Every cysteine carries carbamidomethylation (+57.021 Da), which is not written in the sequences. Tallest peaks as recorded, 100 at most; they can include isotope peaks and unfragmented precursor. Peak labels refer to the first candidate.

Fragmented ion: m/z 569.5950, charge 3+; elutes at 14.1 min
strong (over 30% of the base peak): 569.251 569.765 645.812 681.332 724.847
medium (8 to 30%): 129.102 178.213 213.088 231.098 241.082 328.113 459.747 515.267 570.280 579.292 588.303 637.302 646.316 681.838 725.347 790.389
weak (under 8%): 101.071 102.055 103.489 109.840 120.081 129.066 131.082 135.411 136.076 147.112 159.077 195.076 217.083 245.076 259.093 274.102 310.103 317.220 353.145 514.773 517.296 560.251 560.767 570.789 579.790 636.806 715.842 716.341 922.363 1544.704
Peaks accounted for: y1 = 147.112, y3 = 317.220, y5 = 517.296, y8 = 790.389, y9++ = 459.747, y11++ = 588.303, y12++ = 645.812, y13++ = 681.332, y14++ = 724.847, b2 = 259.093, y1-H2O = 129.102, y10-H2O++ = 514.773, y10-NH3++ = 515.267, y11-H2O++ = 579.292, y12-H2O++ = 636.806, y12-NH3++ = 637.302, y14-H2O++ = 715.842, b2-H2O = 241.082, b3-H2O = 328.113, a1 = 102.055, a2 = 231.098, int. SA-CO = 131.082, int. SA = 159.077, int. ES = 217.083, int. DE = 245.076, int. SAD = 274.102, Q immonium = 101.071, y11-H2O++ isotope = 579.790, y12++ isotope = 646.316, y13++ isotope = 681.838, y14-H2O++ isotope = 716.341, y14++ isotope = 725.347
ID: EESADEQKGSEAEGLK (99%)
Molecular formula: C68H111N19O32; Mass error: -0.6 ppm; Cleavages seen: 9 of 15

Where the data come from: Recorded for this sample: run type: standard; material: synthetic tryptic peptide pool. Recorded with HCD fragmentation (instrument: Orbitrap Fusion ETD). Origin: chemical peptide synthesis.